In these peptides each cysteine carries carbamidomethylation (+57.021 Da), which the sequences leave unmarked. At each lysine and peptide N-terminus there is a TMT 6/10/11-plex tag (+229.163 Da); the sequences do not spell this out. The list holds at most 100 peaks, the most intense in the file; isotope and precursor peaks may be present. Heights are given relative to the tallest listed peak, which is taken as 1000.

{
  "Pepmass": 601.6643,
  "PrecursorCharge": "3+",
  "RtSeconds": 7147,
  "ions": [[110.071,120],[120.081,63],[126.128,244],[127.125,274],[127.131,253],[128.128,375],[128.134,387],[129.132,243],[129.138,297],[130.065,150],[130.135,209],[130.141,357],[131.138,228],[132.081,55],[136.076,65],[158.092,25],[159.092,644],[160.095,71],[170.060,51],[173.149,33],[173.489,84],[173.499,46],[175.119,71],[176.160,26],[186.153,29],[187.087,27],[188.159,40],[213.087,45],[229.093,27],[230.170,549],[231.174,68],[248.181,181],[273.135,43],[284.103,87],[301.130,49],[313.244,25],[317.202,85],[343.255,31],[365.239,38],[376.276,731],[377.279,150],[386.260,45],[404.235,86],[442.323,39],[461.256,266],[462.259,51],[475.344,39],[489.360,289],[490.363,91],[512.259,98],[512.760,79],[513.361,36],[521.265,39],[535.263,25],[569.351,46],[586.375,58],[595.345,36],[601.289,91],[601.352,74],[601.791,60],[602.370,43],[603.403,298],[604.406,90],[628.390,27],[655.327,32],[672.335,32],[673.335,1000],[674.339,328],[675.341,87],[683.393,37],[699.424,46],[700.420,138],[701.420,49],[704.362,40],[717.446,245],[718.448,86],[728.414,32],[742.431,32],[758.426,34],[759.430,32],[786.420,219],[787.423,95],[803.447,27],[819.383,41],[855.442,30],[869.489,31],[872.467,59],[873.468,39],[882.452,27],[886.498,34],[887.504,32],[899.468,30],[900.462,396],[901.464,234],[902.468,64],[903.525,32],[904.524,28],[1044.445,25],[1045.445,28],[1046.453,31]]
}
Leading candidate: SSGPDLNWNNLK (confidence 99%)
Molecular formula: C74[13C]8H129N19[15N]2O24
Calculated monoisotopic mass: 1801.9728 Da
Share of listed intensity explained: 80%
Bond coverage: 10 of 11
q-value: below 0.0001
Peaks accounted for: 126.128 is reporter ion, 127.125 is reporter ion, 127.131 is reporter ion, 128.128 is reporter ion, 128.134 is reporter ion, 129.132 is reporter ion, 129.138 is reporter ion, 130.135 is reporter ion, 130.141 is reporter ion, 131.138 is reporter ion, 159.092 is immonium W, 160.095 is immonium W 13C, 213.087 is internal-PD, 229.093 is internal-NN, 230.170 is whole tag, 231.174 is whole tag 13C, 273.135 is internal-NW-CO, 301.130 is internal-NW, 317.202 is b1, 376.276 is y1, 377.279 is y1 13C, 404.235 is b2, 461.256 is b3, 462.259 is b3 13C, 489.360 is y2, 490.363 is y2 13C, 586.375 is y3-NH3, 603.403 is y3, 604.406 is y3 13C, 655.327 is b5-H2O, 673.335 is b5, 674.339 is b5 13C, 675.341 is b5 13C2, 700.420 is y4-NH3, 701.420 is y4-NH3 13C, 717.446 is y4, 718.448 is y4 13C, 758.426 is a6, 759.430 is a6 13C, 786.420 is b6, 787.423 is b6 13C, 872.467 is a7, 873.468 is a7 13C, 882.452 is b7-H2O, 886.498 is y5-NH3, 887.504 is y5-NH3 13C, 900.462 is b7, 901.464 is b7 13C, 902.468 is b7 13C2, 903.525 is y5, 904.524 is y5 13C

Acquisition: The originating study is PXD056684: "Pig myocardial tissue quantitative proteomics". Source organism: Sus scrofa domesticus. Enzymatic digestion was performed using trypsin. MS/MS on Orbitrap Fusion, fragmentation by HCD.